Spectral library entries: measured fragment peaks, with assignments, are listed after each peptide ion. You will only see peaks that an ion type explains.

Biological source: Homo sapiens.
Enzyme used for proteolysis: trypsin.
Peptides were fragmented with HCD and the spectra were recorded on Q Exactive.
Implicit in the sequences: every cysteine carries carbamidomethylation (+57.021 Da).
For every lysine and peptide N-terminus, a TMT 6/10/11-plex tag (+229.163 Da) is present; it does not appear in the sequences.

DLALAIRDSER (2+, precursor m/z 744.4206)
157.133	4	int LA-CO
158.092	7	y1-NH3
175.119	60	y1
185.128	6	int LA
230.170	86	cleaved tag
345.197	63	b1
369.251	5	int LALA
373.184	5	y3-H2O
391.193	67	y3
458.281	25	b2
489.195	6	y4-NH3
506.219	6	y4
529.318	39	b3
563.324	7	y10-H2O^2
572.327	55	y10^2
642.402	25	b4
657.365	32	b10^2
713.443	31	b5
735.417	65	precursor-H2O^2
735.908	100	precursor-NH3^2
826.518	7	b6
1097.647	6	b8
1098.655	7	b8 M+1
1126.627	7	y10-NH3
Assignment confidence: 0.99

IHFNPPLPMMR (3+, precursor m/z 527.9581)
120.081	71	imm F
158.092	5	y1-NH3
167.118	3	int PP-CO
175.119	18	y1
183.149	17	int PL-CO
195.113	4	int PP
201.106	9	int PM-CO
211.144	9	int PL
229.100	14	int PM
230.170	55	cleaved tag
240.660	18	b2^2
262.119	4	int FN
267.630	4	y4^2
289.133	11	y2-NH3
306.159	4	y2
308.197	9	int PPL
314.194	7	b3^2
315.259	34	a1
343.254	66	b1
360.141	6	int PMM
371.216	28	b4^2
399.177	4	int HFN
419.742	7	b5^2
420.172	3	y3-NH3
421.225	7	y7^2
437.199	4	y3
452.318	18	a2
480.313	100	b2
517.226	20	y4-NH3
534.253	51	y4
599.387	7	a3
627.380	10	b3
647.337	10	y5
713.429	3	a4
741.425	14	b4
744.390	54	y6
824.417	6	y7-NH3
841.442	33	y7
955.488	3	y8
Assignment confidence: 0.99

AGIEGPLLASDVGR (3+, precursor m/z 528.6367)
155.081	5	int GP
158.093	7	y1-NH3
175.119	17	y1
185.128	3	int LA
215.114	8	y2-NH3
230.170	19	cleaved tag
232.141	4	y2
256.093	3	int ASD-H2O
274.103	5	int ASD
301.207	6	b1
314.183	5	y3-NH3
331.209	49	y3
350.685	5	y7-NH3^2
358.229	15	b2
443.318	14	a3
446.237	8	y4
471.313	28	b3
533.268	20	y5
572.361	5	a4
586.295	4	y6-H2O
600.356	25	b4
604.305	44	y6
629.384	4	a5
639.367	6	b5-H2O
657.377	100	b5
717.389	26	y7
754.429	7	b6
830.473	6	y8
839.518	18	a7
867.514	20	b7
Assignment confidence: 0.99

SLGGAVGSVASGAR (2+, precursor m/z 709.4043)
158.092	17	y1-NH3
175.119	46	y1
216.098	8	int ASG
226.118	7	int VGS-H2O
229.129	7	y2-NH3
230.170	100	cleaved tag
244.129	8	int VGS
286.151	12	y3-NH3
289.207	25	a1
303.178	9	y3
317.202	60	b1
373.183	8	y4-NH3
390.209	10	y4
402.291	15	a2
430.285	19	b2
461.246	9	y5
487.307	13	b3
544.329	19	b4
560.314	4	y6
587.371	15	a5
615.366	48	b5
647.347	8	y7
686.439	4	a6
700.396	33	precursor-H2O^2
704.370	22	y8
714.434	21	b6
771.457	17	b7
803.439	13	y9
830.495	7	a8
840.477	19	b8-H2O
858.486	39	b8
931.493	17	y11
939.546	10	b9-H2O
957.556	10	b9
988.516	49	y12
1028.588	15	b10
1101.598	34	y13
1115.625	7	b11
1172.643	7	b12
Assignment confidence: 0.99

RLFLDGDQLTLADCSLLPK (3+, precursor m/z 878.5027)
120.081	11	imm F
230.170	100	cleaved tag
300.155	8	int LAD
376.276	41	y1
437.771	22	b5^2
473.329	97	y2
523.796	32	b7^2
586.414	11	y3
587.825	19	b8^2
644.366	12	b9^2
685.885	23	b10-H2O^2
694.892	13	b10^2
751.432	8	b11^2
786.529	6	y5
844.466	13	b13^2
872.499	6	precursor-H2O^3
872.832	16	precursor-H2O^3 M+1
874.534	10	b5
1046.581	12	b7
1174.643	7	b8
Assignment confidence: 0.90

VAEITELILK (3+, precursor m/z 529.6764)
197.129	3	int IT-H2O
199.181	6	int LI-CO
203.103	2	int TE-CO
213.087	3	int TE-H2O
215.139	3	int IT
227.175	2	int LI
230.170	21	cleaved tag
231.098	7	int TE
243.134	1	int EI
301.244	5	a1
329.239	12	b1
359.249	1	y1-NH3
372.282	2	a2
376.276	69	y1
400.276	14	b2
489.360	100	y2
501.323	7	a3
602.444	31	y3
614.407	5	a4
642.403	30	b4
715.458	2	a5
715.529	7	y4
725.440	30	b5-H2O
743.451	23	b5
844.499	11	a6
844.574	2	y5
854.484	14	b6-H2O
872.493	61	b6
957.582	2	a7
985.578	12	b7
Assignment confidence: 0.99